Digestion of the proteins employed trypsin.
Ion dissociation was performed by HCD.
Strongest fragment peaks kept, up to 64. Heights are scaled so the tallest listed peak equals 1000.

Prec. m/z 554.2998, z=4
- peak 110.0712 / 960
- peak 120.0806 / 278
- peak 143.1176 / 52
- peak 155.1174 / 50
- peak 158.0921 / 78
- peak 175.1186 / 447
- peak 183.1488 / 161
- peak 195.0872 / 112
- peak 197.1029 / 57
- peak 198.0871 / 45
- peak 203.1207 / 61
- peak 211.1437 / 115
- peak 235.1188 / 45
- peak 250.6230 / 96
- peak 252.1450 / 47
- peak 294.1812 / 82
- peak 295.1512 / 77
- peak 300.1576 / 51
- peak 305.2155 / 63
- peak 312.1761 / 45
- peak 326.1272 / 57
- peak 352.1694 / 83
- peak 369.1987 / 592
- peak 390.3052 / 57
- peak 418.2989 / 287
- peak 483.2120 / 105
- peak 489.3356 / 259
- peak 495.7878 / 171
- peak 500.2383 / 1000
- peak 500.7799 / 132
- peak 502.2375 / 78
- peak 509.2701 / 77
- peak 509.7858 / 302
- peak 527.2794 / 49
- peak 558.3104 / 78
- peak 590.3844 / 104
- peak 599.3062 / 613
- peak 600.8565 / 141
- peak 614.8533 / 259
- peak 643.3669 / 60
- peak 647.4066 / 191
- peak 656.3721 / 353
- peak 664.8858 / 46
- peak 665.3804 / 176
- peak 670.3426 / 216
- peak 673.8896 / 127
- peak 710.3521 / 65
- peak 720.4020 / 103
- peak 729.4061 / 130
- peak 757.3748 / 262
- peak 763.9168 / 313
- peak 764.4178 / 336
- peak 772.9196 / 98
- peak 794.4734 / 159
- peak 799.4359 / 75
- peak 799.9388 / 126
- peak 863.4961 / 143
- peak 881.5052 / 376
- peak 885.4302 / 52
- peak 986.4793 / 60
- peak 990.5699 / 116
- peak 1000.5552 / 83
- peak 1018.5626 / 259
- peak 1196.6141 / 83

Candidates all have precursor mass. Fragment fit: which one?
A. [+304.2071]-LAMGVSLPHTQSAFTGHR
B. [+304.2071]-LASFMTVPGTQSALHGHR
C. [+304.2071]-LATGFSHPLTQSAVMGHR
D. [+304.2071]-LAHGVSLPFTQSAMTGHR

Option C: [+304.2071]-LATGFSHPLTQSAVMGHR. b and y ions that find a matching peak: 10 for A, 5 for B, 25 for C and 5 for D.

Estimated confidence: 99%
Fragment ions:
  110.0712 imm H
  120.0806 imm F
  158.0921 y1-NH3+
  175.1186 y1+
  183.1488 int PL-CO
  195.0872 int GH
  211.1437 int PL
  235.1188 int HP
  250.6230 y4++
  295.1512 y2-NH3+
  300.1576 y5++
  305.2155 intact tag
  312.1761 y2+
  326.1272 int MGH
  352.1694 y3-NH3+
  369.1987 y3+
  390.3052 a1+
  418.2989 b1+
  483.2120 y4-NH3+
  489.3356 b2+
  500.2383 y4+
  500.7799 b7-H2O++
  509.7858 b7++
  527.2794 int PLTQS
  558.3104 b8++
  590.3844 b3+
  599.3062 y5+
  614.8533 b9++
  647.4066 b4+
  656.3721 b10-H2O++
  665.3804 b10++
  670.3426 y6+
  720.4020 b11-H2O++
  729.4061 b11++
  757.3748 y7+
  763.9168 b12-H2O++
  764.4178 b12-NH3++
  772.9196 b12++
  794.4734 b5+
  799.4359 b13-H2O++
  799.9388 b13-H2O++ iso1
  863.4961 b6-H2O+
  881.5052 b6+
  885.4302 y8+
  986.4793 y9+
  990.5699 a7+
  1000.5552 b7-H2O+
  1018.5626 b7+
  1196.6141 y11+